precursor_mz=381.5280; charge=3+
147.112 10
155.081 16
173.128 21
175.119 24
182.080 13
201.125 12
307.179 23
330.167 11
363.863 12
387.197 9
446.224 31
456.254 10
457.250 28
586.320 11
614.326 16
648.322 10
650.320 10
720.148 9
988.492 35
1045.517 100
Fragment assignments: y10 = 1045.517; y9 = 988.492; y8++ = 446.224; y5 = 457.250; y1 = 175.119; y6++ = 307.179; b2 = 155.081; y9+++ = 330.167
Assignment: PGPYDRPGAGR 99%
Explained intensity: 65%; Neutral mass: 1141.562 Da; Order not shown by the fragments: Y4-D5, P7-G10

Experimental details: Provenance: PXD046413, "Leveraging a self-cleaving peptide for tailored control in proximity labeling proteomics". The analysed material came from Homo sapiens. Recorded for this sample: material: cells; extract: streptavidin pull-down of biotinylated proteins. The digesting enzyme was trypsin. The instrument was Q Exactive HF. Charge deconvolution was applied to those fragments whose charge was readable.